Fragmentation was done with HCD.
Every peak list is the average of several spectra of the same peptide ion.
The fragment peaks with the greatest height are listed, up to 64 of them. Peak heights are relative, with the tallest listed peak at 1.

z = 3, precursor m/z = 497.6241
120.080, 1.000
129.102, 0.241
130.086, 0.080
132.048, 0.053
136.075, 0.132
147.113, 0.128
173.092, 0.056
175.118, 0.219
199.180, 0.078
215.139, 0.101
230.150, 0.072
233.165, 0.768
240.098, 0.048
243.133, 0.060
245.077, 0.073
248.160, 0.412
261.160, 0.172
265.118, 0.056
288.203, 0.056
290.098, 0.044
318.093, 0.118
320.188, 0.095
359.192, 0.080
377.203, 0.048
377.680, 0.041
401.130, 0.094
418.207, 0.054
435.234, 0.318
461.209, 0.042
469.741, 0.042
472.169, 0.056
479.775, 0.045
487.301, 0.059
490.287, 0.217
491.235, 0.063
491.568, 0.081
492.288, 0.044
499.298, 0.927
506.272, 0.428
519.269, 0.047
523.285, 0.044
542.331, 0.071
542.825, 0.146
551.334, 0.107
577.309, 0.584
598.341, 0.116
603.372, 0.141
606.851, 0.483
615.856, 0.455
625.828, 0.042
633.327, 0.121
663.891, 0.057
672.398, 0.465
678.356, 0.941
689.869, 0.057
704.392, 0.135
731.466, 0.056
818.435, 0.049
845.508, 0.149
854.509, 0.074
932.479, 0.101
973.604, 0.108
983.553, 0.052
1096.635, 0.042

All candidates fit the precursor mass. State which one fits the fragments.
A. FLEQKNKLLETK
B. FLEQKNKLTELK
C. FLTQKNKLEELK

Answer: A
b and y ions with a match: 13 for A, 11 for B and 6 for C.

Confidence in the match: confident
Interpreted peaks:
* 120.080 = immonium F
* 129.102 = y1-H2O
* 130.086 = y1-NH3
* 147.113 = y1
* 215.139 = internal LE-CO
* 230.150 = y2-H2O
* 233.165 = a2
* 243.133 = internal LE
* 248.160 = y2
* 261.160 = b2
* 359.192 = y3-H2O
* 377.203 = y3
* 487.301 = y8^2+
* 490.287 = y4
* 492.288 = b8-H2O^2+
* 499.298 = internal QKNK
* 542.331 = y9-H2O^2+
* 542.825 = y9-NH3^2+
* 551.334 = y9^2+
* 603.372 = y5
* 606.851 = y10-H2O^2+
* 615.856 = y10^2+
* 672.398 = y11^2+
* 731.466 = y6
* 845.508 = y7
* 973.604 = y8